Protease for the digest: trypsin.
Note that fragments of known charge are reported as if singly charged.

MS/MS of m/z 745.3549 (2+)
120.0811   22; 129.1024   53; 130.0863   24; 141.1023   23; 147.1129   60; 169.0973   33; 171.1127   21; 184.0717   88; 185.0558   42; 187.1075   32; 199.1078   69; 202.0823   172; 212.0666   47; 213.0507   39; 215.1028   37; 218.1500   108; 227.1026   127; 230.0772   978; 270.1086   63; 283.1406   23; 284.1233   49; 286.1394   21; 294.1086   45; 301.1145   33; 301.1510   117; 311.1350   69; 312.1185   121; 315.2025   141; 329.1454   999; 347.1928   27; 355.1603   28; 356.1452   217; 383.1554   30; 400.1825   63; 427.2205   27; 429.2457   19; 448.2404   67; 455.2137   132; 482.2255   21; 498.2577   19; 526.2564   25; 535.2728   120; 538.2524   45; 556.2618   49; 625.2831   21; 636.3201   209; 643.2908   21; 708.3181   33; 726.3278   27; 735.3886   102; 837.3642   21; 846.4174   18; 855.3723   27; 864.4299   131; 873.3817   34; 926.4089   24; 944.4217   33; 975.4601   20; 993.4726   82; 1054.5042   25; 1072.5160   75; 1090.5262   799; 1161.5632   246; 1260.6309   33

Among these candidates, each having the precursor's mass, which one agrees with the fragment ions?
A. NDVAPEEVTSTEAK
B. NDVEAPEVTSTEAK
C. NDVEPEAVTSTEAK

A, which is NDVAPEEVTSTEAK. b and y ions matched in the spectrum: 15 for A, 12 for B and 11 for C.

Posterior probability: 0.99
Labelled peaks: {"329.15": "b3", "230.08": "b2", "1090.53": "y10", "1161.56": "y11", "356.15": "internal PEE", "636.32": "y6", "202.08": "a2", "455.21": "internal PEEV", "864.43": "y8", "227.10": "internal PE", "312.12": "b3-NH3", "535.27": "y5", "301.15": "a3", "218.15": "y2", "735.39": "y7", "993.47": "y9", "1072.52": "y10-H2O", "199.11": "internal PE-CO", "311.14": "b3-H2O", "448.24": "y4", "400.18": "b4", "147.11": "y1", "129.10": "y1-H2O", "556.26": "internal PEEVT", "212.07": "b2-H2O", "213.05": "b2-NH3", "215.10": "internal DV", "169.10": "internal AP", "1260.63": "y12", "187.11": "internal DV-CO", "383.16": "b4-NH3", "347.19": "y3", "130.09": "y1-NH3", "141.10": "internal AP-CO", "837.36": "b8-NH3", "171.11": "internal VA", "286.14": "internal DVA", "643.29": "internal PEEVTS", "975.46": "y9-H2O", "846.42": "y8-H2O"}